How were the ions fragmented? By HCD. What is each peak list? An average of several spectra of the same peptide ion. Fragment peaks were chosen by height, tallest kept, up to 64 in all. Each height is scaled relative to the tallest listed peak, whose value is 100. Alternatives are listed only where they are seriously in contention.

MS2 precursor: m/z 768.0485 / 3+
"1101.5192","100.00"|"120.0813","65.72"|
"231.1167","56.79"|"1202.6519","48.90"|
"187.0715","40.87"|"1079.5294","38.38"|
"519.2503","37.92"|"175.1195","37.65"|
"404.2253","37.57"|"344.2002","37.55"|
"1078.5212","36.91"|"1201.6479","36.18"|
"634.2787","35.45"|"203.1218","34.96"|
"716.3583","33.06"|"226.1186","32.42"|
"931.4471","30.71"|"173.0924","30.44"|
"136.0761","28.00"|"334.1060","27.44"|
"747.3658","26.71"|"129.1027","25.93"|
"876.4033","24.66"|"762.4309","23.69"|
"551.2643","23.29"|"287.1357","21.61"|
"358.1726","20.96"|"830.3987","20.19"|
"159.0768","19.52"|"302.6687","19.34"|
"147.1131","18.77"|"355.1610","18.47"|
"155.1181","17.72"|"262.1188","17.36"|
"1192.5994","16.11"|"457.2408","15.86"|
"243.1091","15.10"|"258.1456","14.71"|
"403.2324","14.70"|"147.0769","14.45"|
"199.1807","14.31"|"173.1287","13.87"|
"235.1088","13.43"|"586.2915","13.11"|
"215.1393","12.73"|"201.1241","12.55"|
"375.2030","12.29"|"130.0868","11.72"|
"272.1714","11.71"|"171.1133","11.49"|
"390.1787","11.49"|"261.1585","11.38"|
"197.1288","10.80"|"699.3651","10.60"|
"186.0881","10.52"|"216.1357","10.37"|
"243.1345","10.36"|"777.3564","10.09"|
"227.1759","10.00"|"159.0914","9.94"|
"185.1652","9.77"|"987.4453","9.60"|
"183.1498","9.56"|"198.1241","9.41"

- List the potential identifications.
    TGQAVELFNQLPQELN[+0.9840]DTQR	0.99

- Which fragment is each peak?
  120.08: immonium F | 159.08: b2+ | 175.12: y1+ | 287.14: b3+ | 355.16: int PQE | 358.17: b4+ | 375.20: int LFN | 390.18: int FNQ | 404.23: y3+ | 457.24: b5+ | 519.25: y4+ | 551.26: y9++ | 634.28: y5+ | 699.37: b7+ | 747.37: y6+ | 876.40: y7+ | 987.45: y8-NH3+ | 1101.52: y9+